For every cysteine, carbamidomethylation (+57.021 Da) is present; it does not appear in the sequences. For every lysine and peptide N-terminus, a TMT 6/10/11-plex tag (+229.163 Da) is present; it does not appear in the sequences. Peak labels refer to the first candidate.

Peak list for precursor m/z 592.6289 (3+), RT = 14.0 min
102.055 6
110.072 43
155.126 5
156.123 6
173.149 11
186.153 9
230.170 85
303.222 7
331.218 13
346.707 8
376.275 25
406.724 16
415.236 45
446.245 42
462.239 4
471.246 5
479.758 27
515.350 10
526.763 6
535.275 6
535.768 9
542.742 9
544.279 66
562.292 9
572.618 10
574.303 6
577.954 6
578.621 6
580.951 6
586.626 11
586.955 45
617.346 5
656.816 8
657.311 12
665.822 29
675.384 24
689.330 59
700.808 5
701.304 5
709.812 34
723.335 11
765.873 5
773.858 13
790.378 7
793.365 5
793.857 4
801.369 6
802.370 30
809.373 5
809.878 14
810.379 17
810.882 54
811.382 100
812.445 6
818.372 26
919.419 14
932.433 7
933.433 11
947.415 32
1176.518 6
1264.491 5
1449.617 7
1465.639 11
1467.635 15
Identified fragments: 376.275 is y1 | 346.707 is y3^2+ | 415.236 is y4^2+ | 479.758 is y5^2+ | 544.279 is y6^2+ | 665.822 is y8^2+ | 723.335 is y9^2+ | 331.218 is b1 | 446.245 is b2 | 574.303 is b3 | 689.330 is b4 | 818.372 is b5 | 947.415 is b6 | 542.742 is b7^2+ | 700.808 is b9^2+ | 515.350 is y2-17 | 675.384 is y3-17 | 812.445 is y4-17 | 406.724 is y4-17^2+ | 471.246 is y5-17^2+ | 535.275 is y6-18^2+ | 535.768 is y6-17^2+ | 656.816 is y8-18^2+ | 657.311 is y8-17^2+ | 303.222 is a1 | 790.378 is a5 | 919.419 is a6 | 586.626 is p-18^3+ | 586.955 is p-17^3+ | 102.055 is immonium E | 110.072 is immonium H | 230.170 is cleaved tag | 701.304 is b9^2+ 13C
Likeliest peptide: TDQDEEHCRK, 99%
Elemental formula: C66[13C]8H120N20[15N]2O26S
Theoretical neutral mass: 1774.8674 Da
Mass error: -1.4 ppm
Intensity explained: 63%
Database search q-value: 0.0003
Protein match: Proteasomal ubiquitin receptor ADRM1 (Adrm1, Q9JMB5)
Location: 114-123
Observed mass: 1774.865 Da
Order taken from the database: C8-R9

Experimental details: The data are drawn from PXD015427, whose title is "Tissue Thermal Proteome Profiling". Biological source: Rattus norvegicus. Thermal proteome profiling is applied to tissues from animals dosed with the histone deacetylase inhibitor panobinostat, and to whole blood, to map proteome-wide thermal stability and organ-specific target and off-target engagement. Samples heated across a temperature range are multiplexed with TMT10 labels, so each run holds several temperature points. Digest: trypsin. Instrument: Q Exactive; fragmentation: HCD.